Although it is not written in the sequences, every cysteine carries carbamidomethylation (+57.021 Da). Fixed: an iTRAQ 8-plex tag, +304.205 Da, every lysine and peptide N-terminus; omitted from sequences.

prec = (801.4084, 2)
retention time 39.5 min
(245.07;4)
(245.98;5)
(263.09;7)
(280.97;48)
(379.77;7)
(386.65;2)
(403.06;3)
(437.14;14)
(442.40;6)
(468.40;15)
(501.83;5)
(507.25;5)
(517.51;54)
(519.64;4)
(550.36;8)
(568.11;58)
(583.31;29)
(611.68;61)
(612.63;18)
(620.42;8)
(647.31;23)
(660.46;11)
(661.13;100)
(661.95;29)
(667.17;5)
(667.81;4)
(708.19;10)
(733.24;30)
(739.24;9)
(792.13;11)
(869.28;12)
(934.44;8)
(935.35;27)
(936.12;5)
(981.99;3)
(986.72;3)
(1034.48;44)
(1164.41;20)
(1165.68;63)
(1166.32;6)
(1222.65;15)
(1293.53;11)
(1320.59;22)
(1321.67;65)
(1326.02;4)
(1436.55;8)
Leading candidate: MALLAMVMGVDM[Oxidation] [high]
Monoisotopic mass: 1600.8004 Da
Mass error: +1.2 ppm
Explained intensity: 47%
Protein: Multifunctional protein URA2 (URA2, P07259)
Organism: Saccharomyces cerevisiae
Measured neutral mass: 1600.802 Da
Residues the ladder does not order: A5-M6
Ions assigned: y_2-H2O 263.09 | y_2 280.97 | y_4 437.14 | b_2 507.25 | y_5 568.11 | b_3 620.42 | y_6 667.17 | b_4 733.24 | prec-H2O^2+ 792.13 | y_8 869.28 | b_6 935.35 | b_7 1034.48 | b_8 1165.68 | y_11 1166.32 | b_9 1222.65 | b_10 1321.67 | b_11 1436.55

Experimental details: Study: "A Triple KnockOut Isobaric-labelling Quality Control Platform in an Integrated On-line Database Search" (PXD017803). Origin (species): Saccharomyces cerevisiae. Proteolytic enzyme: trypsin. Frag. method: CID. Fragments were measured at unit resolution, so match them within 0.5 m/z.